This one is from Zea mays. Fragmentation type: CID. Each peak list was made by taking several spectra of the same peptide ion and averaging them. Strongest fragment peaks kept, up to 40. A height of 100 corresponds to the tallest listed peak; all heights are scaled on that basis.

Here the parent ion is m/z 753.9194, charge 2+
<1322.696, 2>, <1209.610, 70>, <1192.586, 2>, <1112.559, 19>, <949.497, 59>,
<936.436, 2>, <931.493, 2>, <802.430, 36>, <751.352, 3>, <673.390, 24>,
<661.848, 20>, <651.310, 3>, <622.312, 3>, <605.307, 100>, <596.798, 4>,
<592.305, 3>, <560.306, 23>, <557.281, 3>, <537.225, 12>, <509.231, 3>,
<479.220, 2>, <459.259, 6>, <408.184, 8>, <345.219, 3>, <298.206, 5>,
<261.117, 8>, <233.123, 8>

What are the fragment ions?
internal PY-CO 233.123; internal PY 261.117; b3 298.206; y3 345.219; internal PYF 408.184; y4 459.259; internal PYFE 537.225; y5 560.306; y10-NH3 2+ 596.798; y10 2+ 605.307; y11 2+ 661.848; y6 673.390; internal PYFELT 751.352; y7 802.430; y8-H2O 931.493; y8 949.497; y9 1112.559; y10-NH3 1192.586; y10 1209.610; y11 1322.696

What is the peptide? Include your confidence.
ALIPYFELTNAVR
Estimated confidence: 0.99